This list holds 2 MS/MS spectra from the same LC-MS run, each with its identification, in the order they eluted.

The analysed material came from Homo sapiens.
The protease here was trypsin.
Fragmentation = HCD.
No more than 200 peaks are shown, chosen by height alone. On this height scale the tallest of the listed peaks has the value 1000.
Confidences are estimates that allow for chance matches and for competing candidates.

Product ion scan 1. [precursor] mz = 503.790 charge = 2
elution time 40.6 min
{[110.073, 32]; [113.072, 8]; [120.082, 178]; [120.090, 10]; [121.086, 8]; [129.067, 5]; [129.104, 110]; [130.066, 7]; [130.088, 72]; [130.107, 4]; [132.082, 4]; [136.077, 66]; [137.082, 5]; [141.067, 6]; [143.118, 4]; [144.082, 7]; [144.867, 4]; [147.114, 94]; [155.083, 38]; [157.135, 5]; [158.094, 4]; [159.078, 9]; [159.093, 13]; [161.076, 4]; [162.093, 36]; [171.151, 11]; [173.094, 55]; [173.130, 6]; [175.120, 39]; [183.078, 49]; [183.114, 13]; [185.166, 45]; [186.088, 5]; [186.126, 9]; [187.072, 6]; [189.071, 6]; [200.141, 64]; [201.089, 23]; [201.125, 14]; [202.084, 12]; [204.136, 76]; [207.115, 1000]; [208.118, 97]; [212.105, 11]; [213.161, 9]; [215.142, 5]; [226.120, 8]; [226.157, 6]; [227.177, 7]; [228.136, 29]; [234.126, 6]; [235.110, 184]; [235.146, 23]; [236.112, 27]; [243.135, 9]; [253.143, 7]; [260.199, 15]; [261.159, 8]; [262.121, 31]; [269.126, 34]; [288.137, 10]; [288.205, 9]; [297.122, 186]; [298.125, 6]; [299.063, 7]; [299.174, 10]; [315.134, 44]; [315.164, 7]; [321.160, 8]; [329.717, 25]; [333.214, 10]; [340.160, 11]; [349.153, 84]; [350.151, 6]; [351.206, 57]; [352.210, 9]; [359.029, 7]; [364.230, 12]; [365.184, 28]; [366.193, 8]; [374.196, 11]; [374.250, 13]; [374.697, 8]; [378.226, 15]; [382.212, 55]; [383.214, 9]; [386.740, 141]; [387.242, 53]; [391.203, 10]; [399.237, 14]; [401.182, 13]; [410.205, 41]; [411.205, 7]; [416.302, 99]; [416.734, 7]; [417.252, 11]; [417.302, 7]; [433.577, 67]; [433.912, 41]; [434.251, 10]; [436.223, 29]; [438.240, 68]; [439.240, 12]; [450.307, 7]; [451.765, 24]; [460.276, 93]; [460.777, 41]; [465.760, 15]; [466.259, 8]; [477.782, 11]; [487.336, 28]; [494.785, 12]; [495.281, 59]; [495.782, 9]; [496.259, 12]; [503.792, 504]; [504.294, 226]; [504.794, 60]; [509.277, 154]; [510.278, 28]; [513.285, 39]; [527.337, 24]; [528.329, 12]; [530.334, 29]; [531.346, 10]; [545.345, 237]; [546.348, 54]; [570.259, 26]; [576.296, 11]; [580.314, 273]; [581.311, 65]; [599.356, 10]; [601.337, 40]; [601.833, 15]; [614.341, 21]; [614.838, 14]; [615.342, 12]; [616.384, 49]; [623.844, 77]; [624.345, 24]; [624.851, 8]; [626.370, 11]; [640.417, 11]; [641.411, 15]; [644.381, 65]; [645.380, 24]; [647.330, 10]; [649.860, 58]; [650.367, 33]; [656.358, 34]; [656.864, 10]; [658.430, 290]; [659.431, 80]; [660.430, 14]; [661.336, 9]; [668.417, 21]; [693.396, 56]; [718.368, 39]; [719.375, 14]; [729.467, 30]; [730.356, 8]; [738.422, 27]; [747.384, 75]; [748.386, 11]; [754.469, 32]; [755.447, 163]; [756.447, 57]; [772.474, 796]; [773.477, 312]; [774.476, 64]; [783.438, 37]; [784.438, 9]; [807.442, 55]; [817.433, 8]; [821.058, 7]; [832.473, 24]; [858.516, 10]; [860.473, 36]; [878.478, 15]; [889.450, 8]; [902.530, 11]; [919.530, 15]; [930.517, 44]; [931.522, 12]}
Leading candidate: SFNLERIK
Chance of being right: 99%
Chemical formula: C45H75N13O13; Explained intensity: 64%
Ions assigned: 120.08 -> imm F | 121.09 -> imm F iso1 | 129.10 -> y1-H2O | 130.09 -> y1-NH3 | 130.11 -> y1-H2O iso1 | 147.11 -> y1 | 200.14 -> internal-NL-CO | 207.12 -> a2 | 208.12 -> a2 iso1 | 215.14 -> internal-LE-CO | 228.14 -> internal-NL | 234.13 -> internal-FN-CO | 235.11 -> b2 | 236.11 -> b2 iso1 | 243.14 -> internal-LE | 260.20 -> y2 | 262.12 -> internal-FN | 321.16 -> a3 | 329.72 -> y5^2+ | 349.15 -> b3 | 374.20 -> b6^2+ | 374.70 -> b6^2+ iso1 | 378.23 -> y6-NH3^2+ | 386.74 -> y6^2+ | 387.24 -> y6^2+ iso1 | 399.24 -> internal-LER | 416.30 -> y3 | 417.30 -> y3 iso1 | 451.77 -> y7-NH3^2+ | 460.28 -> y7^2+ | 460.78 -> y7^2+ iso1 | 494.79 -> prec-H2O^2+ | 495.28 -> prec-NH3^2+ | 495.78 -> prec-NH3^2+ iso1 | 503.79 -> prec^2+ | 504.29 -> prec^2+ iso1 | 504.79 -> prec^2+ iso2 | 513.29 -> internal-NLER | 527.34 -> y4-H2O | 545.35 -> y4 | 546.35 -> y4 iso1 | 640.42 -> y5-H2O | 658.43 -> y5 | 659.43 -> y5 iso1 | 660.43 -> y5 iso2 | 730.36 -> b6-NH3 | 747.38 -> b6 | 748.39 -> b6 iso1 | 754.47 -> y6-H2O | 755.45 -> y6-NH3 | 756.45 -> y6-NH3 iso1 | 772.47 -> y6 | 773.48 -> y6 iso1 | 774.48 -> y6 iso2 | 832.47 -> a7 | 860.47 -> b7

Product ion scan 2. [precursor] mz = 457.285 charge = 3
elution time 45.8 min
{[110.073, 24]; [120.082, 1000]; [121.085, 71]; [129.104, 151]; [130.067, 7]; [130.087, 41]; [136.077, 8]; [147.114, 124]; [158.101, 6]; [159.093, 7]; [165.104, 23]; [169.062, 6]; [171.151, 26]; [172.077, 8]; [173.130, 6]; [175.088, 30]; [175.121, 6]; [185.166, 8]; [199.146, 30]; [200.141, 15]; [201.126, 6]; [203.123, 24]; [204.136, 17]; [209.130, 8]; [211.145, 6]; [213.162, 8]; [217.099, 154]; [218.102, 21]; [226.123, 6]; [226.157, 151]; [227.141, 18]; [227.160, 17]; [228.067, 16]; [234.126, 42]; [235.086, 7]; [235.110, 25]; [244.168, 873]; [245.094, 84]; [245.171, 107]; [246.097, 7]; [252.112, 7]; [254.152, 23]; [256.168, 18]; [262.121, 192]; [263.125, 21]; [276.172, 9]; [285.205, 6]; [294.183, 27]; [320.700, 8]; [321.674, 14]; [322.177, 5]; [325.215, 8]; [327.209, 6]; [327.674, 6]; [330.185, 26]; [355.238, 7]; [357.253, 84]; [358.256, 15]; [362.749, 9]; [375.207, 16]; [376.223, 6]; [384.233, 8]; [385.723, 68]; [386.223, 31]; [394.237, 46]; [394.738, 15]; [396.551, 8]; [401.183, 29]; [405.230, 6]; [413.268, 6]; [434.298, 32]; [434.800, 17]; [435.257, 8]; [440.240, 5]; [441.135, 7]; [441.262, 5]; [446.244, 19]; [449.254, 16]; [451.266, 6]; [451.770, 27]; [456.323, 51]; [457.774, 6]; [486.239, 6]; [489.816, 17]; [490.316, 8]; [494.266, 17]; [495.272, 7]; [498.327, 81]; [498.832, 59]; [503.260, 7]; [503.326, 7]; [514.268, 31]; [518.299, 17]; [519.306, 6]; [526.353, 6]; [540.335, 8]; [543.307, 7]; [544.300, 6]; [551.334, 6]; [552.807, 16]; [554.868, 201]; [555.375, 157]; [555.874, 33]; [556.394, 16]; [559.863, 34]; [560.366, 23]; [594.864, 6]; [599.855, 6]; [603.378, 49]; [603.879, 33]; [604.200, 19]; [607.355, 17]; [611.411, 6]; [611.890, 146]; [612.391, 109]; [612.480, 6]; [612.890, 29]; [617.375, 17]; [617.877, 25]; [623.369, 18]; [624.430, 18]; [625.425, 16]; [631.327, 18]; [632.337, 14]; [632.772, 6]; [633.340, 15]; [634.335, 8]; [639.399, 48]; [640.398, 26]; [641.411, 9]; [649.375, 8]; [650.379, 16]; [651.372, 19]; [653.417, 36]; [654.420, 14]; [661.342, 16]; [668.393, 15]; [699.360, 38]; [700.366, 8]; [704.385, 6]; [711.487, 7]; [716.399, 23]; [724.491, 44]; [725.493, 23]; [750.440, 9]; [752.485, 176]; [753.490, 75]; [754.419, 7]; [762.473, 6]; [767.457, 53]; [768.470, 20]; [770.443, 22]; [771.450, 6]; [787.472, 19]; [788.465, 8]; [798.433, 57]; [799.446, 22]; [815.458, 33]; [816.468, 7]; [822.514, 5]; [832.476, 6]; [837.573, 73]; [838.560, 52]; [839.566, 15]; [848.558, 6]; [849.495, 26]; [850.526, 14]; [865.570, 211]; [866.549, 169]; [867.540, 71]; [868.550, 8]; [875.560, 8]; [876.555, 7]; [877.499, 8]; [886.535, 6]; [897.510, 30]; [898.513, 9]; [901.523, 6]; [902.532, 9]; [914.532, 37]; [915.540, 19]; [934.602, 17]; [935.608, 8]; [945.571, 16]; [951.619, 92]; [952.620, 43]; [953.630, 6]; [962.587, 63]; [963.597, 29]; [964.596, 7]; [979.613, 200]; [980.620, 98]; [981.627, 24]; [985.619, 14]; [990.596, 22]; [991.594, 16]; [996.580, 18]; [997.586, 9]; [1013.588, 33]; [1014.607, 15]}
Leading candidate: FNIQRGVVVIPK
Chance of being right: 99%
Chemical formula: C64H108N18O15; Explained intensity: 56%
Ions assigned: 120.08 -> imm F | 121.09 -> imm F iso1 | 129.10 -> y1-H2O | 130.09 -> y1-NH3 | 147.11 -> y1 | 171.15 -> internal-VV-CO | 185.17 -> internal-VI-CO | 199.15 -> internal-VV | 211.15 -> internal-IP | 213.16 -> internal-VI | 226.16 -> y2-H2O | 227.14 -> y2-NH3 | 227.16 -> y2-H2O iso1 | 234.13 -> a2 | 244.17 -> y2 | 245.09 -> b2-NH3 | 245.17 -> y2 iso1 | 246.10 -> b2-NH3 iso1 | 256.17 -> internal-GVV | 262.12 -> b2 | 263.13 -> b2 iso1 | 321.67 -> b5-NH3^2+ | 322.18 -> b5-NH3^2+ iso1 | 330.19 -> b5^2+ | 355.24 -> internal-GVVV | 357.25 -> y3 | 358.26 -> y3 iso1 | 375.21 -> b3 | 434.30 -> y8^2+ | 434.80 -> y8^2+ iso1 | 441.26 -> internal-QRGV | 449.25 -> b8-NH3^2+ | 486.24 -> b4-NH3 | 489.82 -> y9-NH3^2+ | 490.32 -> y9-NH3^2+ iso1 | 498.33 -> y9^2+ | 498.83 -> y9^2+ iso1 | 503.26 -> b4 | 554.87 -> y10^2+ | 555.38 -> y10^2+ iso1 | 555.87 -> y10^2+ iso2 | 603.38 -> y11-NH3^2+ | 603.88 -> y11-NH3^2+ iso1 | 611.89 -> y11^2+ | 612.39 -> y11^2+ iso1 | 612.89 -> y11^2+ iso2 | 699.36 -> b6-NH3 | 700.37 -> b6-NH3 iso1 | 711.49 -> y7 | 798.43 -> b7-NH3 | 815.46 -> b7 | 816.47 -> b7 iso1 | 886.54 -> a8 | 897.51 -> b8-NH3 | 898.51 -> b8-NH3 iso1 | 914.53 -> b8 | 915.54 -> b8 iso1 | 996.58 -> b9-NH3 | 997.59 -> b9-NH3 iso1